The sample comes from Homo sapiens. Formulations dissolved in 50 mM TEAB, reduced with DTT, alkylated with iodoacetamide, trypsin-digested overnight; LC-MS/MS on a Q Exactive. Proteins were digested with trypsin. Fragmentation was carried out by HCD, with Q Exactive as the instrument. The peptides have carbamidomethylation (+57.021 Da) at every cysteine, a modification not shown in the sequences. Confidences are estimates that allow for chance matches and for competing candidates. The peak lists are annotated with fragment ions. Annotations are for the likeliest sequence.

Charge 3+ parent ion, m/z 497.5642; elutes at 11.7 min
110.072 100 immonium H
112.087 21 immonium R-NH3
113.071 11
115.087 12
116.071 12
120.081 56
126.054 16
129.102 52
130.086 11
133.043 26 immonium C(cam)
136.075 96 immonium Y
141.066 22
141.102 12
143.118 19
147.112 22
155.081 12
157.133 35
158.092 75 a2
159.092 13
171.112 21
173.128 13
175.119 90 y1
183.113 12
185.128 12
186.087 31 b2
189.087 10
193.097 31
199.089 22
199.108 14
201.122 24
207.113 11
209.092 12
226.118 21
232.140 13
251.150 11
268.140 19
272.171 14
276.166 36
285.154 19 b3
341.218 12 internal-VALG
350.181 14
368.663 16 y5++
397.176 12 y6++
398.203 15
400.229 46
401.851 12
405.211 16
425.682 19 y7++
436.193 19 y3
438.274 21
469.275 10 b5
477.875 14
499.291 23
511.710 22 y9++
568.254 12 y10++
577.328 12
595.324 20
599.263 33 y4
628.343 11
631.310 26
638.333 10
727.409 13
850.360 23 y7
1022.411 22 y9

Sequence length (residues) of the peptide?
14 residues long.

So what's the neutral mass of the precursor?
1489.671 Da, which is the difference m/z − 1.00728 multiplied by 3.

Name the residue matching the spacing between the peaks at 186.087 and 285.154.
The residue mass of valine (V) is 99.068, which matches the gap of 99.067.

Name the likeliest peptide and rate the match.
NAVALGDGGHYTCR
Confidence: confident
Alternative assignments: -